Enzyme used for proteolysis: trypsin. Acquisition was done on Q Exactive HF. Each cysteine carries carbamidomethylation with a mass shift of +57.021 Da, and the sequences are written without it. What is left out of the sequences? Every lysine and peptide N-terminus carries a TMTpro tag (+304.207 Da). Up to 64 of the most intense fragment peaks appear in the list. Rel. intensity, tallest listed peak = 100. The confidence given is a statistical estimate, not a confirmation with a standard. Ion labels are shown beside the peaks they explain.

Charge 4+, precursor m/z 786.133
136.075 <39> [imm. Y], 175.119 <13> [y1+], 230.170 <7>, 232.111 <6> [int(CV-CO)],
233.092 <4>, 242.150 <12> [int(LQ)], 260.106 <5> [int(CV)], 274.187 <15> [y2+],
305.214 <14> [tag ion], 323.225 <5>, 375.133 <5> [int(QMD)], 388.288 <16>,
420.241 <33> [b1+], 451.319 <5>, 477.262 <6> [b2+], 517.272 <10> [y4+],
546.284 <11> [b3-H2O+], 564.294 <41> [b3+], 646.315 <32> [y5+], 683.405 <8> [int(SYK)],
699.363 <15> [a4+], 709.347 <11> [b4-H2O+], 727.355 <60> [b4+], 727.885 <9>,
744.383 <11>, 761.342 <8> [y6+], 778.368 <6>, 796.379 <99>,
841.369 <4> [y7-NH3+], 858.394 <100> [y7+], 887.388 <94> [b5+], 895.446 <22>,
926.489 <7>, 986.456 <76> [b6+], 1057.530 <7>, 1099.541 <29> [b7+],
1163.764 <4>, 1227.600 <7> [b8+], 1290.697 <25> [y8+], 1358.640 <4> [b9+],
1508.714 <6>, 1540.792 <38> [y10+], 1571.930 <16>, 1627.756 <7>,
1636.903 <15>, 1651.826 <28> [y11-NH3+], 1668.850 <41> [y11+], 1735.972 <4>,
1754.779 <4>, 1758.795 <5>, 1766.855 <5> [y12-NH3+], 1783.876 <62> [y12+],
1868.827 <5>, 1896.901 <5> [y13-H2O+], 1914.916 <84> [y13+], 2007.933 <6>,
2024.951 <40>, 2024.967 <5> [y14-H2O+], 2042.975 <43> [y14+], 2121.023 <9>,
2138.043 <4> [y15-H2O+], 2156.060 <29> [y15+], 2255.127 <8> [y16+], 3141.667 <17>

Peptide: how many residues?
Residues: 21.

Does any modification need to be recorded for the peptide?
Yes, specifically deamidation on N1.

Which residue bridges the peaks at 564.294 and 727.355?
The spacing comes out at 163.061. That corresponds to tyrosine (Y), residue mass 163.063.

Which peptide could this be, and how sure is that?
N[Deamidated]GSYCVLQMDQSYKPDENEVR
Posterior probability: 0.99

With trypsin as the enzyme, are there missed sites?
No missed sites.

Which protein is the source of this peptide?
Bifunctional purine biosynthesis protein ATIC (Atic, O35567), residues 359 to 379.

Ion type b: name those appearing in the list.
b1, b2, b3, b4, b5, b6, b7, b8 and b9.

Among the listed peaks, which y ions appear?
y1, y2, y4, y5, y6, y7, y8, y10, y11, y12, y13, y14, y15 and y16.